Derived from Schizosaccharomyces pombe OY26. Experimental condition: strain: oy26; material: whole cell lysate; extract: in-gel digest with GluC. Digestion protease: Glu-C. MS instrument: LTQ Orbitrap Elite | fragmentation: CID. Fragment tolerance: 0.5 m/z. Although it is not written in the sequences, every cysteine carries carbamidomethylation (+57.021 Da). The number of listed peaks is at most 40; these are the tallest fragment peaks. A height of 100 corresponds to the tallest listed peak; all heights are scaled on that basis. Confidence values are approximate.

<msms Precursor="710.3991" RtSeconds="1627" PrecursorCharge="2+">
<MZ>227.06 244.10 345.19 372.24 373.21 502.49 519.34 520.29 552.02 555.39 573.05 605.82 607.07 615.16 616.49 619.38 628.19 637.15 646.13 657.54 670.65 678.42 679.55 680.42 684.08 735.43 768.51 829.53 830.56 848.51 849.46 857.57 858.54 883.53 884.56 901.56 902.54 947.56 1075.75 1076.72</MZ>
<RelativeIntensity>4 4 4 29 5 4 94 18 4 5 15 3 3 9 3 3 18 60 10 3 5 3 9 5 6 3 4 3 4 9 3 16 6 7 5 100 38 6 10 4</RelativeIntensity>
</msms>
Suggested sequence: TSRKVITDSRKE
Confidence: 99%
Monoisotopic mass: 1418.7841 Da
Share of listed intensity explained: 71%
Bond coverage: 7 of 11
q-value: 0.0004
Order not shown by the fragments: T1-R3, T7-D8, S9-R10
Interpreted peaks: y(4) 519.34, y(6) 735.43, y(7) 848.51, y(8) 947.56, y(9) 1075.75, b(3) 345.19, b(8) 901.56, b(10)++ 573.05, b(11)++ 637.15, y(7)-H2O 830.56, b(5)-NH3 555.39, b(7)-H2O 768.51, b(8)-H2O 883.53, a(6) 657.54, y(4) 13C 520.29, y(7) 13C 849.46, b(8) 13C 902.54, y(9) 13C 1076.72